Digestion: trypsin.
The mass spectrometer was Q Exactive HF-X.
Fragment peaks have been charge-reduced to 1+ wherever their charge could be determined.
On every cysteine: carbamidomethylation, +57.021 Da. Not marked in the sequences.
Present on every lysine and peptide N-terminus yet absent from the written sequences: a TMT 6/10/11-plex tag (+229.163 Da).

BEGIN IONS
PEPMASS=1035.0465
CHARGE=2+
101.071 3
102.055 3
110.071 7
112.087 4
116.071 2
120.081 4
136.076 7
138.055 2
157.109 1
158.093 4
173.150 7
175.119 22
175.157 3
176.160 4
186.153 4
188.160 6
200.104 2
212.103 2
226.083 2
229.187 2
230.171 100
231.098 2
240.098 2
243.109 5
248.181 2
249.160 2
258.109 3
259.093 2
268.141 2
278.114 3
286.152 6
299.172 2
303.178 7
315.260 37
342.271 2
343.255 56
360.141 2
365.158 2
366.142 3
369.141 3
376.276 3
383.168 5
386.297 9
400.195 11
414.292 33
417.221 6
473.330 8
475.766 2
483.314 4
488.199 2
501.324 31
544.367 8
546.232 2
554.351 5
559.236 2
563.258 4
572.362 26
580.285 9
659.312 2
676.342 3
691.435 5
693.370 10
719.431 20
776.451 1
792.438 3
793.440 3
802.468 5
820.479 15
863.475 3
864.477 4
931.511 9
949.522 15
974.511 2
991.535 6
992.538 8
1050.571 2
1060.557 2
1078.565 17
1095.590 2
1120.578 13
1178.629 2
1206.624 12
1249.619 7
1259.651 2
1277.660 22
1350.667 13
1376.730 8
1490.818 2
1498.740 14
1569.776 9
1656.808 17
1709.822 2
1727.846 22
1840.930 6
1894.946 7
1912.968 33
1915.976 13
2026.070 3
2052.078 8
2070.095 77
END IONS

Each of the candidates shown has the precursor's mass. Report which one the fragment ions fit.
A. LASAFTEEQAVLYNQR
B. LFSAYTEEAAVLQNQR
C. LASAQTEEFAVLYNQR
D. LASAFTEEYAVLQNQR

Best fit: A
Compare the matched b and y ions: 22 for A, 5 for B, 15 for C and 16 for D.

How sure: almost certain
Matched peaks:
  175.12 y1+
  303.18 y2+
  417.22 y3+
  580.29 y4+
  693.37 y5+
  792.44 y6+
  863.48 y7+
  991.54 y8+
  1120.58 y9+
  1249.62 y10+
  1350.67 y11+
  343.26 b1+
  414.29 b2+
  501.32 b3+
  572.36 b4+
  719.43 b5+
  820.48 b6+
  949.52 b7+
  1078.57 b8+
  1206.62 b9+
  1277.66 b10+
  1376.73 b11+
  157.11 y1-H2O+
  158.09 y1-NH3+
  286.15 y2-NH3+
  400.20 y3-NH3+
  563.26 y4-NH3+
  676.34 y5-NH3+
  974.51 y8-NH3+
  1709.82 y15-NH3+
  483.31 b3-H2O+
  554.35 b4-H2O+
  802.47 b6-H2O+
  931.51 b7-H2O+
  1060.56 b8-H2O+
  1259.65 b10-H2O+
  315.26 a1+
  386.30 a2+
  473.33 a3+
  544.37 a4+
  691.44 a5+
  1050.57 a8+
  1178.63 a9+
  200.10 QA internal
  231.10 TE internal
  240.10 EQ-H2O internal
  243.11 NQ internal
  258.11 EQ internal
  259.09 EE internal
  278.11 YN internal
  299.17 QAV internal
  360.14 TEE internal
  488.20 TEEQ internal
  101.07 imm. Q
  102.06 imm. E
  112.09 imm. R-NH3
  120.08 imm. F
  136.08 imm. Y
  230.17 tag ion
  793.44 y6+ isotope